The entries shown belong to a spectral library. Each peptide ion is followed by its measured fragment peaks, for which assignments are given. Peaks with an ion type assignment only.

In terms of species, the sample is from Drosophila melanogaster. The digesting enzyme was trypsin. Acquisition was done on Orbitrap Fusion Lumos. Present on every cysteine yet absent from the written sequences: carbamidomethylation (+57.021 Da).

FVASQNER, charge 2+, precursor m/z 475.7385
120.080, 194 imm F
175.118, 32 y1
219.148, 338 a2
247.144, 91 b2
418.205, 21 y3
529.240, 13 y4-NH3
546.257, 55 y4
633.289, 185 y5
686.320, 28 y6-H2O
687.310, 30 y6-NH3
704.325, 1000 y6
803.395, 115 y7
Est. probability: 99%

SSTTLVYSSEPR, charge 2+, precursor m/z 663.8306
147.074, 13 a2
175.069, 19 b2
185.089, 22 int(TT-H2O)
203.100, 13 int(TT)
215.139, 19 int(TL)
255.142, 25 y2-NH3
258.105, 40 b3-H2O
272.168, 173 y2
298.172, 41 int(TTL-H2O)
316.182, 23 int(TTL)
359.153, 156 b4-H2O
377.162, 26 b4
401.213, 20 y3
462.251, 41 a5
472.239, 118 b5-H2O
488.241, 91 y4
490.246, 59 b5
567.793, 30 y10-H2O++
571.302, 34 b6-H2O
575.275, 234 y5
589.311, 24 b6
738.339, 1000 y6
837.407, 953 y7
950.492, 271 y8
1051.537, 236 y9
1152.581, 62 y10
Est. probability: 99%